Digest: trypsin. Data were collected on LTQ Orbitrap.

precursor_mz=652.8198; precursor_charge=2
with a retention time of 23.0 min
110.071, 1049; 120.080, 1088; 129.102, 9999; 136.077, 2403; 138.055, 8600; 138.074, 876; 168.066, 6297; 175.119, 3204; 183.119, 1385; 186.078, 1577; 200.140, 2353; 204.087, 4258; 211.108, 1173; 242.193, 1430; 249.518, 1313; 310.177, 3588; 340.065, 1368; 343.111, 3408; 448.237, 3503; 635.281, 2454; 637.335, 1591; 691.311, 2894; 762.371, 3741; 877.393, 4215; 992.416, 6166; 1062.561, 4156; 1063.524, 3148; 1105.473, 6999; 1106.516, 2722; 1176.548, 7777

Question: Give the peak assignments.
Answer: y1 (175.12), y3 (448.24), y5 (691.31), y6 (762.37), y7 (877.39), y8 (992.42), y9 (1105.47), y10 (1176.55), b2 (200.14)

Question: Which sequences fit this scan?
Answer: KAIDDAQDSWR, very strong, 99%

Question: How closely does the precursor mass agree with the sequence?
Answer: Referenced to the computed m/z of 652.8151, the error is +7.2 ppm.

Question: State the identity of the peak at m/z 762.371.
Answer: The identity of the m/z 762.371 peak is y6: the last 6 residues (AQDSWR), charge 1+.

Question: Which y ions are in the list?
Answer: y1, y3, y5, y6, y7, y8, y9 and y10.